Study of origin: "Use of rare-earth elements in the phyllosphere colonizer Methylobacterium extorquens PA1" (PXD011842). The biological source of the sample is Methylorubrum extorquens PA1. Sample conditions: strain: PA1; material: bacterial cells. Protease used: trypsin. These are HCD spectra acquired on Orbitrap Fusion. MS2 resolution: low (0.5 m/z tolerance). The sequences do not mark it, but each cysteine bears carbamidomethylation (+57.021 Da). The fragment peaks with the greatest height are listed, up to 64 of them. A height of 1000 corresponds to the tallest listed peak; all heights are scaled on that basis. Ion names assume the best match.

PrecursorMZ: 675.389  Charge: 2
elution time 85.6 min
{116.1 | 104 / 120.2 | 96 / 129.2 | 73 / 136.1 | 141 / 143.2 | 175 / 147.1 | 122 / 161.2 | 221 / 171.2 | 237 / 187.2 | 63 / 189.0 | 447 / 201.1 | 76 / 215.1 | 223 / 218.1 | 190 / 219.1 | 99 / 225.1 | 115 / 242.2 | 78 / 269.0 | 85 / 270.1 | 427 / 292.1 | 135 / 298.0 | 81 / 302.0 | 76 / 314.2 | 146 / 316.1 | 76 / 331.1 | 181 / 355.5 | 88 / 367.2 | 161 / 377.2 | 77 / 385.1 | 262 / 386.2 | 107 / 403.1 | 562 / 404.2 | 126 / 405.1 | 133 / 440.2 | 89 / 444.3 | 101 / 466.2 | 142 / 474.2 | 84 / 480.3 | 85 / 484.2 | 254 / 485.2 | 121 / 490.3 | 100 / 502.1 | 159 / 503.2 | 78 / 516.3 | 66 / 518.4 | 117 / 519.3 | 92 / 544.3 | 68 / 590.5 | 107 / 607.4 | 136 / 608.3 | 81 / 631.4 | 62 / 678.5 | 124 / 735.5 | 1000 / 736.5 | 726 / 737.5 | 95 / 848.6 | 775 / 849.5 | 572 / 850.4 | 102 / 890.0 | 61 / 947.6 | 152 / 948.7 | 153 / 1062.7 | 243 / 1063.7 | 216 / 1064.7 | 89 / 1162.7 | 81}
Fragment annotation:
147.1  y1
218.1  y2
331.1  y3
444.3  y4
607.4  y5
678.5  y6
735.5  y7
848.6  y8
947.6  y9
1062.7  y10
189.0  b2
403.1  b4
502.1  b5
129.2  y1-H2O
201.1  y2-NH3
314.2  y3-NH3
171.2  b2-H2O
270.1  b3-H2O
385.1  b4-H2O
484.2  b5-H2O
161.2  a2
474.2  a5 or y9^2+
136.1  Y immonium
404.2  b4 M+1
Possible identities:
1. STVDVLGAYLLAK 99%
Modified residues: none
Chemical formula: C62H104N14O19
Monoisotopic mass: 1348.7602 Da
Matched intensity: 54%
Bond coverage: 11 of 12
Source protein: Phosphoenolpyruvate carboxylase (ppc, A0A1S1P929)
Residues: 503-515
Precursor neutral mass: 1348.763 Da